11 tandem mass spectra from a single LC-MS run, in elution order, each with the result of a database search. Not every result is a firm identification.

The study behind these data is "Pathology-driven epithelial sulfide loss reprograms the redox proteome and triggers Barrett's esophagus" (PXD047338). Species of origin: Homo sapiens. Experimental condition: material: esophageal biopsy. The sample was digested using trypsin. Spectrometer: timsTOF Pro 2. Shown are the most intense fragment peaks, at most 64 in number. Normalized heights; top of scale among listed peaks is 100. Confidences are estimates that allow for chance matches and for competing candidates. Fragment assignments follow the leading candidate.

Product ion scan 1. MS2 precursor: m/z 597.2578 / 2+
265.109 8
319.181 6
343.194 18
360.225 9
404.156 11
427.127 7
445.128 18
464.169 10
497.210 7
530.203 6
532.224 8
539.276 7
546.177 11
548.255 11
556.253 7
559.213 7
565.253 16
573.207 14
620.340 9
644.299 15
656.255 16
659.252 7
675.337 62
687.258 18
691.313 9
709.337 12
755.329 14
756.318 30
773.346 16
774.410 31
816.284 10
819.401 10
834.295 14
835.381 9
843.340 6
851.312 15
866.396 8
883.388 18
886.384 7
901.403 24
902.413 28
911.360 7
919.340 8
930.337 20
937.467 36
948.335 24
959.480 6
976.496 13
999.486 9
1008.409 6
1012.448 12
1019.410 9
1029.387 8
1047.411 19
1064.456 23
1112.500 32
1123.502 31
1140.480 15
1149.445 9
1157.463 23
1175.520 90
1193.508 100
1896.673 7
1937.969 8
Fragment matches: 360.225: y3, 620.340: y5, 773.346: y6, 901.403: y7, 1064.456: y8, 687.258: b5, 834.295: b6, 948.335: b7, 1047.411: b8, 343.194: y3-NH3, 755.329: y6-H2O, 756.318: y6-NH3, 883.388: y7-H2O, 816.284: b6-H2O, 930.337: b7-H2O, 1029.387: b8-H2O, 1019.410: a8, 1193.508: precursor, 445.128: YQE[Cation:Al] internal
Assignment: EYQELM[Oxidation]NVK and an aluminium ion in place of three protons (+23.958 Da), position not fixed by the fragments 90%

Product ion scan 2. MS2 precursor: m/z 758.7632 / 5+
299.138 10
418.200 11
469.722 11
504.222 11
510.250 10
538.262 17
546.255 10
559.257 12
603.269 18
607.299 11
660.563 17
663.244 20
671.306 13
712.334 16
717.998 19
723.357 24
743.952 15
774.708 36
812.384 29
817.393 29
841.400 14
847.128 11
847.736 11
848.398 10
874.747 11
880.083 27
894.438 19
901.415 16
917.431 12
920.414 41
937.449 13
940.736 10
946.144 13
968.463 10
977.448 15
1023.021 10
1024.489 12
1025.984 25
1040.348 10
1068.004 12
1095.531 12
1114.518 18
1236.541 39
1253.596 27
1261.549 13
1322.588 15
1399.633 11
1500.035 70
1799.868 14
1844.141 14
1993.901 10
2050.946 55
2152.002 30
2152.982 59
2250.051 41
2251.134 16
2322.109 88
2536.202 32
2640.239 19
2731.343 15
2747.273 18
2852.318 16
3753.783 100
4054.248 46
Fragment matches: 418.200: y3, 977.448: y8, 1114.518: y9, 1799.868: y16, 1993.901: y18, 2050.946: y19, 1025.984: y19 2+, 2152.002: y20, 717.998: y20 3+, 2322.109: y22, 774.708: y22 3+, 817.393: y23 3+, 880.083: y25 3+, 538.262: b5, 937.449: b9, 1024.489: b10, 1253.596: b12, 841.400: y15-NH3 2+, 1068.004: y20-NH3 2+, 920.414: b9-NH3, 504.222: b10-NH3 2+, 1236.541: b12-NH3, 1322.588: b13-H2O
Assignment: GTEIHGQGR[Deamidated]SQTSQAVTGGHTQIQAGSHTETVEQDR 90%
Mods: citrullination on R9
Elemental formula: C152H245N53O61
Precursor mass error: +2.6 ppm

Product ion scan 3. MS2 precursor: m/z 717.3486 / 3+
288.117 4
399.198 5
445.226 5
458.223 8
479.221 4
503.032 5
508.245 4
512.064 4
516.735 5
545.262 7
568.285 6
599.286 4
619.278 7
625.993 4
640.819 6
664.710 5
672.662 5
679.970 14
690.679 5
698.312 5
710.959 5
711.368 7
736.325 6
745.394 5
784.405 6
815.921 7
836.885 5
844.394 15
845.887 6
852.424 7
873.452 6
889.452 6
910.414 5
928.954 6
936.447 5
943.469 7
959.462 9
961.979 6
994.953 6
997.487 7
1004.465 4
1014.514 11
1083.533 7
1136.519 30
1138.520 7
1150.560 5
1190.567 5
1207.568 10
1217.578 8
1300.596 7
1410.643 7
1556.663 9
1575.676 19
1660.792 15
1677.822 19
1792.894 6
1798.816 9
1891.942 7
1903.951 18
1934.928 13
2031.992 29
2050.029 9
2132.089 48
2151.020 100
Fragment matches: 852.424: y7, 1136.519: y10, 1207.568: y11, 1677.822: y15, 844.394: b7, 943.469: b8, 1014.514: b9, 1083.533: b10, 599.286: b11 2+, 936.447: y8-NH3, 1660.792: y15-NH3, 2031.992: y18-NH3, 997.487: b9-NH3, 640.819: b12-H2O 2+, 1410.643: b13-NH3, 1556.663: b14-H2O, 1798.816: b16-NH3
Assignment: TEELNKEVAS[Dehydrated]NTEM[Oxidation]IQTSK 25%; or TEELNKEVASNT[Dehydrated]EM[Oxidation]IQTSK 10%

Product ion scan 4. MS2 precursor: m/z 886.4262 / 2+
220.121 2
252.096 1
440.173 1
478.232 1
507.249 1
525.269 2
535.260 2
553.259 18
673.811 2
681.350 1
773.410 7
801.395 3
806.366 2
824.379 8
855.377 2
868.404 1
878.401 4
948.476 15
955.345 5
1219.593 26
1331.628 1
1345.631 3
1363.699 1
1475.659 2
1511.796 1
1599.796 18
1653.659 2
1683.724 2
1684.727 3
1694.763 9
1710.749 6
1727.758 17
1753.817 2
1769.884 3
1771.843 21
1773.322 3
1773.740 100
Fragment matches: 681.350: y7, 948.476: y10, 525.269: y11 2+, 1219.593: y13, 1599.796: y17, 440.173: b5, 553.259: b6, 824.379: b9, 252.096: b3-H2O, 806.366: b9-H2O, 1771.843: precursor, 478.232: PP[Oxidation]GPP[Oxidation] internal
Assignment: DGPP[Oxidation]GLP[Oxidation]GTP[Oxidation]GPP[Oxidation]GPP[Oxidation]GPK 30%

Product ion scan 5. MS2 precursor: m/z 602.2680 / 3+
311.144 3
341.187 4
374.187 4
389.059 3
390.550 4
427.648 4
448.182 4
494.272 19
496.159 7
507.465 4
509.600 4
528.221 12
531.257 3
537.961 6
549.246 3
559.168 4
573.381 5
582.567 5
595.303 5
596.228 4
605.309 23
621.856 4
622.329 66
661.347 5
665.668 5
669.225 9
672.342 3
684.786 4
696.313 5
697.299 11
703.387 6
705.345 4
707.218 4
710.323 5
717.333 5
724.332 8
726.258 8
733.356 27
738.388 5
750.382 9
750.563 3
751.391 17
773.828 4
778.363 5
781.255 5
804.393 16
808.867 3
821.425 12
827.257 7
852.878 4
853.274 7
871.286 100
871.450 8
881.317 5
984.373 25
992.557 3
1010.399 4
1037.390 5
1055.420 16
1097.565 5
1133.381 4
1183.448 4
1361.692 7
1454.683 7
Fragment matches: 494.272: y4, 622.329: y5, 750.382: y6, 821.425: y7, 669.225: b6, 871.286: b8, 984.373: b9, 1055.420: b10, 1183.448: b11, 605.309: y5-NH3, 733.356: y6-NH3, 804.393: y7-NH3, 853.274: b8-H2O, 1037.390: b10-H2O
Assignment: VDATEESDLAQQYGVR with an aluminium ion in place of three protons (+23.958 Da); the site is not settled 40%

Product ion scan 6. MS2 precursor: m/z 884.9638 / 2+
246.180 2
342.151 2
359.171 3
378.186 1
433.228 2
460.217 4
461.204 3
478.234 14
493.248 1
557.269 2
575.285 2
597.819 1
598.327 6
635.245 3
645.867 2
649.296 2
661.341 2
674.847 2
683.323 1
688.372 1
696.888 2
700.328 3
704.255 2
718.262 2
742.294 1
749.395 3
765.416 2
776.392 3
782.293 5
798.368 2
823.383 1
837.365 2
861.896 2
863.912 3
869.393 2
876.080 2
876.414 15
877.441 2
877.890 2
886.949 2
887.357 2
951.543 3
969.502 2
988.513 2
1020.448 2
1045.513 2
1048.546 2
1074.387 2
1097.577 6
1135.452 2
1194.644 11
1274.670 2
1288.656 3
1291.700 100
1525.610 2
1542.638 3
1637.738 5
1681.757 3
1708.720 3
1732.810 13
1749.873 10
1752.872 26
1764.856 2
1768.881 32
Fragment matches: 246.180: y2, 1097.577: y9, 1194.644: y10, 597.819: y10 2+, 1291.700: y11, 696.888: y12 2+, 478.234: b4, 575.285: b5, 1274.670: y11-NH3, 688.372: y12-NH3 2+, 359.171: b3-H2O, 460.217: b4-H2O, 461.204: b4-NH3, 557.269: b5-H2O
Assignment: QTFTPPPQLQQ[Deamidated]QQVK 20%; or QTFTPPPQLQ[Deamidated]QQQVK 20%; or QTFTPPPQLQQQ[Deamidated]QVK 20%; or QTFTPPPQLQQQQ[Deamidated]VK 15%

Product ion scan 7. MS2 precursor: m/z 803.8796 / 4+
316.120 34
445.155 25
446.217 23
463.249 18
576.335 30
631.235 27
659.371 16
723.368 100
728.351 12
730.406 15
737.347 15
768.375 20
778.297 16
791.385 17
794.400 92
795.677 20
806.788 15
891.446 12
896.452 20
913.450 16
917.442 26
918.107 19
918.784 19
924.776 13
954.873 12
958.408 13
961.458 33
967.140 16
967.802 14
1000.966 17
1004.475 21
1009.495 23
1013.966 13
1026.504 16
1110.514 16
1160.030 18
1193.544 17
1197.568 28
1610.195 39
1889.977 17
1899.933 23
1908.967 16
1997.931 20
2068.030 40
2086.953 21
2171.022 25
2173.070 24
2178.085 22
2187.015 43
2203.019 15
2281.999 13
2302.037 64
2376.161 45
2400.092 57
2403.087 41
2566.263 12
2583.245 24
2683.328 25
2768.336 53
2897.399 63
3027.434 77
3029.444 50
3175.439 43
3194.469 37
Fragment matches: 463.249: y4, 576.335: y5, 723.368: y6, 794.400: y7, 1009.495: y9, 1197.568: y11, 891.446: y16 2+, 2768.336: y24, 2897.399: y25, 316.120: b3, 445.155: b4, 631.235: b5, 778.297: b6, 917.442: b24 3+, 446.217: y4-NH3, 659.371: y6-CH4SO, 730.406: y7-CH4SO, 768.375: y14-H2O 2+, 1026.504: y19-NH3 2+, 1997.931: b17-H2O, 2187.015: b19-NH3
Assignment: DAEEWFHTKSAELN[Deamidated]KEVSTNTAM[Oxidation]IQTSK 80%

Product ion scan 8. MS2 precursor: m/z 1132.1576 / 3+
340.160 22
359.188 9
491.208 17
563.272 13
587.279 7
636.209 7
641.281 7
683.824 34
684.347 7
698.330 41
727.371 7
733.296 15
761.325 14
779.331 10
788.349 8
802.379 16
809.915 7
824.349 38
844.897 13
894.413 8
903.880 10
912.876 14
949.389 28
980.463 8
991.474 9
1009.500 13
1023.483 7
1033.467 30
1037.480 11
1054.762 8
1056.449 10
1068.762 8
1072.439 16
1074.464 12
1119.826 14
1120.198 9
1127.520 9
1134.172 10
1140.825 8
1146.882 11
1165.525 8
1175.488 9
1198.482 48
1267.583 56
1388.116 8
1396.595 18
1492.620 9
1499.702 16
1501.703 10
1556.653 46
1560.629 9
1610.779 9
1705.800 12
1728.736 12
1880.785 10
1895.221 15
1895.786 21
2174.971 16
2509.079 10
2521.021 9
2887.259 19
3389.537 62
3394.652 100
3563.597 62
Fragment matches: 491.208: y4, 802.379: y7, 1033.467: y10, 1499.702: y16, 563.272: b5, 824.349: b8, 1198.482: b12, 1556.653: b16, 1895.786: b21, 2887.259: b33-NH3, 340.160: PGGGA internal
Assignment: LYQSAGGM[Oxidation]PGGM[Dioxidation]PGGFPGGGAPPSGGASSGPTIEEVD 35%

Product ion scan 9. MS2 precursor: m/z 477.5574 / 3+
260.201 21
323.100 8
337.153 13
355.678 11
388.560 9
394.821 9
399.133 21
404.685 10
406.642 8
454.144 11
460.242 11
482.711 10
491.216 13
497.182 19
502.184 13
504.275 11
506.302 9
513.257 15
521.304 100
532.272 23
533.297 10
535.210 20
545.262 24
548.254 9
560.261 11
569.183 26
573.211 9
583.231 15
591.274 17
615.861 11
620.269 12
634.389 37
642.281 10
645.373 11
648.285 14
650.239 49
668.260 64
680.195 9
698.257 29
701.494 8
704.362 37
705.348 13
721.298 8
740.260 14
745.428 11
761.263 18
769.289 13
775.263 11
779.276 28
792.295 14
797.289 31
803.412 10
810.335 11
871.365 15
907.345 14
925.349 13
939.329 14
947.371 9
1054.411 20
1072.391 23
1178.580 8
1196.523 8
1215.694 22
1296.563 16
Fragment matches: 260.201: y2, 521.304: y4, 634.389: y5, 797.289: b7, 504.275: y4-NH3, 779.276: b7-H2O, 769.289: a7
Assignment: VDSLNDEINFLK with an aluminium ion in place of three protons (+23.958 Da); the site is not settled 35%

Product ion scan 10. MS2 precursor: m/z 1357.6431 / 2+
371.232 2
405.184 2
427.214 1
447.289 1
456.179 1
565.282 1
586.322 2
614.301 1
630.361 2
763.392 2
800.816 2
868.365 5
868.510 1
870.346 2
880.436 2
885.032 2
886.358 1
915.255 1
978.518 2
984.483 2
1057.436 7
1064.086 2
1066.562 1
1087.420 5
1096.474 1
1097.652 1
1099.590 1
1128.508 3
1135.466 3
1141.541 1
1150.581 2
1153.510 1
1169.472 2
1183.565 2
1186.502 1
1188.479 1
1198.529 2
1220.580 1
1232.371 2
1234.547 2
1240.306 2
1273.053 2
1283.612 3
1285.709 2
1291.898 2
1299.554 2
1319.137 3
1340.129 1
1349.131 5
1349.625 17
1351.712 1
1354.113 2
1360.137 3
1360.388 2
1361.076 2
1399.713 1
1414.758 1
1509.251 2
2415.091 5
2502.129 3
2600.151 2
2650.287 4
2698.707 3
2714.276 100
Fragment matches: 886.358: y7, 1057.436: y9, 1283.612: y11, 2415.091: y22, 2502.129: y23, 371.232: b4, 868.365: y7-H2O, 1153.510: y10-NH3, 1349.131: precursor-NH3 2+, 2714.276: precursor
Assignment: VISAM[Oxidation]VNSLDDNGVLIGNW[Oxidation]SGDYSR 35%

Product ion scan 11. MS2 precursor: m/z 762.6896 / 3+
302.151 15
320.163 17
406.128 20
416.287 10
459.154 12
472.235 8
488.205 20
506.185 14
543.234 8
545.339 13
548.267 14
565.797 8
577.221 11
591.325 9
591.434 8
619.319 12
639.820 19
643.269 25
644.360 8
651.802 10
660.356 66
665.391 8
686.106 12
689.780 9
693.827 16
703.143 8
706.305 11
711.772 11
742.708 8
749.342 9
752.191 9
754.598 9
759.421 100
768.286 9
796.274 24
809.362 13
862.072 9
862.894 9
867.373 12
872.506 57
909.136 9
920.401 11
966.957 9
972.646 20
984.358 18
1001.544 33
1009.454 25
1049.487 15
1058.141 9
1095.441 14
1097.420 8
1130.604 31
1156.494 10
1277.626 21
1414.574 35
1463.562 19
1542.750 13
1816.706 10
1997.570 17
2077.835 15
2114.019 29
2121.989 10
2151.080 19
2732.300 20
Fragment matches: 416.287: y4, 545.339: y5, 660.356: y6, 759.421: y7, 872.506: y8, 1001.544: y9, 1130.604: y10, 565.797: y10 2+, 1277.626: y11, 2114.019: y18, 320.163: b3, 548.267: b5, 619.319: b6, 1009.454: b9, 1156.494: b10, 1414.574: b12, 302.151: b3-H2O, 920.401: b8-H2O, 2121.989: b19-H2O, 406.128: M[Oxidation]EE internal, 506.185: DAW[Trp->Kynurenin]E internal
Assignment: ATFLDAW[Trp->Kynurenin]EAM[Oxidation]EELVDEGLVK 85%
Mods: oxidation to kynurenine on W7 and oxidation on M10
Elemental formula: C101H156N22O36S
Precursor mass error: -13.3 ppm